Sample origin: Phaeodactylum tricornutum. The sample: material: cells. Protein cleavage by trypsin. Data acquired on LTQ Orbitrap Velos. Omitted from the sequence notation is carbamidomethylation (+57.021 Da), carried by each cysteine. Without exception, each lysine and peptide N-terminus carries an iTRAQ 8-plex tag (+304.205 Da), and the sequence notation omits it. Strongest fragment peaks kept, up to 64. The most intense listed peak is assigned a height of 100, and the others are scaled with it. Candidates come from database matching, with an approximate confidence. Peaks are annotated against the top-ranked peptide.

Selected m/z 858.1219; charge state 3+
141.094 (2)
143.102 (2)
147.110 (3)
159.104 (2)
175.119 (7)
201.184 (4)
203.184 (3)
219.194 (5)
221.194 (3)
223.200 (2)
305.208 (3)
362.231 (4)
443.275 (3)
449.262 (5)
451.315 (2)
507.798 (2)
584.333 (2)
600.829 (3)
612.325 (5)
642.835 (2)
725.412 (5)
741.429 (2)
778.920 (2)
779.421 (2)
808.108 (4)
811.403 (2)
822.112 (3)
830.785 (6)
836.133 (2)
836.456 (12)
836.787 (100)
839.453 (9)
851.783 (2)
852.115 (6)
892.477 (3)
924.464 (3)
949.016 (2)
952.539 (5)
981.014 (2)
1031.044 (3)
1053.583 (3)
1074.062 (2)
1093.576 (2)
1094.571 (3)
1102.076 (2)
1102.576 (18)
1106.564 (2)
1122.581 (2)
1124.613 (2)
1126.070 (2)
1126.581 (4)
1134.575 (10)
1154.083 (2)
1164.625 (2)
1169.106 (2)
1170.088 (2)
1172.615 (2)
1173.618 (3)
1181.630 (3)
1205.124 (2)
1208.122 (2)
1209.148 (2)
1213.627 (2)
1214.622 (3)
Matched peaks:
175.119,y(1)
924.464,y(13) 2+
981.014,y(14) 2+
362.231,b(1)
449.262,b(2)
612.325,b(3)
725.412,b(4)
839.453,b(5)
952.539,b(6)
1053.583,b(7)
1124.613,b(8)
1181.630,b(9)
1164.625,b(9)-NH3
584.333,a(3)
852.115,p-H2O 3+
305.208,tag ion
Proposed peptide: GSYLNITAGTM[Dioxidation]EEVYKR
Assignment confidence: 0.85
Close rivals: anything else (0.15)
Mods: dioxidation on M11
Molecular formula: C98[13C]14H182N28[15N]2O36S
Calculated monoisotopic mass: 2571.3464 Da
Precursor error: -1.0 ppm
Backbone bonds with an ion: 10 of 16
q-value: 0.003
Protein's organism: Phaeodactylum tricornutum
Observed mass: 2571.344 Da